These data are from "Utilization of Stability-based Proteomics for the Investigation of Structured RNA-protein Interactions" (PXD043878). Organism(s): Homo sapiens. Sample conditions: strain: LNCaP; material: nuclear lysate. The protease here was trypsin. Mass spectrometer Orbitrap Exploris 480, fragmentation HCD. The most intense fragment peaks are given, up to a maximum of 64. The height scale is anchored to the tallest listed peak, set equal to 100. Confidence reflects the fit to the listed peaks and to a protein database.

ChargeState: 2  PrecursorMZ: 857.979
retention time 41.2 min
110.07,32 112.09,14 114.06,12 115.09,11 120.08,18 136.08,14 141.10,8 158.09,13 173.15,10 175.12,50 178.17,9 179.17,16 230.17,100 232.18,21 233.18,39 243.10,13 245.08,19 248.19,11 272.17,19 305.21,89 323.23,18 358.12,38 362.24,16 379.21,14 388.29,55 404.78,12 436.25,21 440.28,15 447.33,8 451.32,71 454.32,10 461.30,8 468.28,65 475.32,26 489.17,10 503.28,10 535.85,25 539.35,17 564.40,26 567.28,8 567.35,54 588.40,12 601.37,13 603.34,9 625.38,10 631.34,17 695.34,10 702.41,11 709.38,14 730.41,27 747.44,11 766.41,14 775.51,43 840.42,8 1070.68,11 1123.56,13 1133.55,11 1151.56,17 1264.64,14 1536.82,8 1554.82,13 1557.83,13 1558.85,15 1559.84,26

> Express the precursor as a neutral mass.
1713.943 Da, from (m/z − 1.00728) × 2.

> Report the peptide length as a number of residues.
It contains 9 residues.

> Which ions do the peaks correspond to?
114.06 is b1; 243.10 is b2; 305.21 is cleaved tag; 358.12 is b3; 451.32 is y1; 489.17 is b4; 564.40 is y2; 567.28 is b7-H2O^2; 1123.56 is a7; 1133.55 is b7-H2O; 1151.56 is b7; 1264.64 is b8

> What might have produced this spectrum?
(ac)-AEDMETK(tmtpro)IK(tmtpro) (99%)

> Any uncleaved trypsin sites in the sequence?
No cut occurred after K7, so the count is 1.

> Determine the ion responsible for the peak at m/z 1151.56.
What appears at m/z 1151.56 is b7, namely the first 7 residues (AEDMETK), charge 1+.